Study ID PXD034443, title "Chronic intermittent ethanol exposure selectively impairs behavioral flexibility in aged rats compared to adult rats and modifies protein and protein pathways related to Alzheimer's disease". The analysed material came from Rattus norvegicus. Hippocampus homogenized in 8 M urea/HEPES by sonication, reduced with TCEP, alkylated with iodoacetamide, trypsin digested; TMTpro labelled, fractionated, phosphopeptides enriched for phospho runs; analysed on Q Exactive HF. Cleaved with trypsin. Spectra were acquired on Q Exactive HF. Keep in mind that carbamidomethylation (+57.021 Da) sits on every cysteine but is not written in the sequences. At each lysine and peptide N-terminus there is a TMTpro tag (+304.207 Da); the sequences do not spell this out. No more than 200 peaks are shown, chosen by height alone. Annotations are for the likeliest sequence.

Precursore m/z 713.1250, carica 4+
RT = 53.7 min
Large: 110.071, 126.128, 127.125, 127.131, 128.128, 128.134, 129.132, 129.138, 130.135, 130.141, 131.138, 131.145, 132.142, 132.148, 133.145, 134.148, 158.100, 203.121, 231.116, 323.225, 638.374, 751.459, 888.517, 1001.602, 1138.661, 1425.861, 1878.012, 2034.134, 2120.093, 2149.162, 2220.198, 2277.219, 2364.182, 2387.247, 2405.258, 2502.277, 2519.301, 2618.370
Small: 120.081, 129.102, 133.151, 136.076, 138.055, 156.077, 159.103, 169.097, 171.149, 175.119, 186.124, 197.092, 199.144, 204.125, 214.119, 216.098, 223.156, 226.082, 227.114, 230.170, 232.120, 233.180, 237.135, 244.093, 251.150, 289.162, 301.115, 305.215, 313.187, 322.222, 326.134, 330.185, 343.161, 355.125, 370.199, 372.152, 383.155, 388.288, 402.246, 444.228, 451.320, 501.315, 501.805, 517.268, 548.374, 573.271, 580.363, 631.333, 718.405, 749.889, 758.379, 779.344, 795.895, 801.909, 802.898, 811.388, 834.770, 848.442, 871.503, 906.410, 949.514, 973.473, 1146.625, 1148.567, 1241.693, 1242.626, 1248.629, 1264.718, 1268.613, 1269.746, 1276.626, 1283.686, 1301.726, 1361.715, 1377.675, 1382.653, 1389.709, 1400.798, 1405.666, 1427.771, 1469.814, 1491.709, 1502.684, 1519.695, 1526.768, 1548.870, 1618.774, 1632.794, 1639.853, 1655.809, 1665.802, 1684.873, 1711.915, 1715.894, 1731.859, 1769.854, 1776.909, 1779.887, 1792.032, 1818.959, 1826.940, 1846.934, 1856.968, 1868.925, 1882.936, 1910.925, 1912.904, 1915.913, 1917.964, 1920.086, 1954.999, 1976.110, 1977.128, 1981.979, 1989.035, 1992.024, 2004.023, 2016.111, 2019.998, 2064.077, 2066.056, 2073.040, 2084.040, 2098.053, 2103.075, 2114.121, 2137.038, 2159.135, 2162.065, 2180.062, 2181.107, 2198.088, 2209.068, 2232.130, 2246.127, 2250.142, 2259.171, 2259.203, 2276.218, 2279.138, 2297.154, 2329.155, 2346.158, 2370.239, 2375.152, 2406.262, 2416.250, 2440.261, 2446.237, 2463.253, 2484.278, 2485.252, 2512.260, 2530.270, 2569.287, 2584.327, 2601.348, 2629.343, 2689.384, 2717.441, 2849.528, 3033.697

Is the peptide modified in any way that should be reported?
No, there is none to report.

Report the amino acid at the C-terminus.
The residue is arginine (R).

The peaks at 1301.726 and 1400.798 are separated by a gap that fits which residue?
For a gap of 99.072, the match is valine (V), with residue mass 99.068.

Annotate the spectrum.
y_1 = 175.119 | y_3 = 289.162 | y_4 = 402.246 | y_5 = 501.315 | y_6 = 638.374 | y_7 = 751.459 | y_8 = 888.517 | y_9 = 1001.602 | y_10 = 1138.661 | y_11 = 1301.726 | y_12 = 1400.798 | b_22 = 2618.370 | y_13-H2O = 1469.814 | y_16-H2O = 1711.915 | y_17-H2O = 1826.940 | y_19-H2O = 1954.999 | y_20-H2O = 2084.040 | y_21-H2O = 2198.088 | y_22-H2O = 2297.154 | internal GAD = 244.093 | internal NEG = 301.115 | internal VVN = 313.187 | internal VNE = 343.161 | internal NEGA = 372.152 | imm(H) = 110.071 | imm(Y) = 136.076 | tag ion = 305.215 | tag reporter = 126.128 | tag reporter = 127.125 | tag reporter = 127.131 | tag reporter = 128.128 | tag reporter = 128.134 | tag reporter = 129.132 | tag reporter = 129.138 | tag reporter = 130.135 | tag reporter = 130.141 | tag reporter = 131.138 | tag reporter = 131.145 | tag reporter = 132.142 | tag reporter = 132.148 | tag reporter = 133.145 | tag reporter = 133.151 | tag reporter = 134.148

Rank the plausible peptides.
MVVNEGADGGQSVYHIHLHVLGGR
Est. probability: 0.99